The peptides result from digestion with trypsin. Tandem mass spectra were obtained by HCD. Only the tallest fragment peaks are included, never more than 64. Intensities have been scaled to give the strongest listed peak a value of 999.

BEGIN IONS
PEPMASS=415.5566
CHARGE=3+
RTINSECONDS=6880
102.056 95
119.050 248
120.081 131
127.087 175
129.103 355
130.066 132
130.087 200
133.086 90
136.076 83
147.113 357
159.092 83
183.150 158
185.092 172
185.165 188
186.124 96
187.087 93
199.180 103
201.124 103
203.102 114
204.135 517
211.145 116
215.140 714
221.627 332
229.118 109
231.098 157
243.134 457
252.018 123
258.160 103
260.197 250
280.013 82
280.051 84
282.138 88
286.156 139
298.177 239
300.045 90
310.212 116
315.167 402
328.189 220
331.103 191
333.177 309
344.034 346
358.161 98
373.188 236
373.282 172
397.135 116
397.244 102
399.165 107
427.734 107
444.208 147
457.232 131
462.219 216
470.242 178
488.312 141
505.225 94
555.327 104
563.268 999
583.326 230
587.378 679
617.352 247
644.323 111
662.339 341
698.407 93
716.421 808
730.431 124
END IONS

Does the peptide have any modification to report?
No.

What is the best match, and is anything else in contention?
  VWSPLVTEEGK | 99%

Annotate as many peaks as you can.
102.056: imm E; 129.103: y1-H2O; 130.087: y1-NH3; 147.113: y1; 159.092: imm W; 186.124: y2-H2O; 204.135: y2; 258.160: a2; 282.138: y5 2+; 286.156: b2; 298.177: internal-SPL; 310.212: internal-PLV; 315.167: y3-H2O; 333.177: y3; 373.188: b3; 397.244: internal-SPLV; 427.734: y8-H2O 2+; 444.208: y4-H2O; 462.219: y4; 470.242: b4; 555.327: a5; 563.268: y5; 583.326: b5; 644.323: y6-H2O; 662.339: y6

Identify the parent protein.
PDZ and LIM domain protein 1 (PDLIM1, O00151), residues 88 to 98.

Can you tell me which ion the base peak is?
m/z 563.268 corresponds to y5, i.e. the last 5 residues (TEEGK), charge 1+.

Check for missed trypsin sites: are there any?
It has none.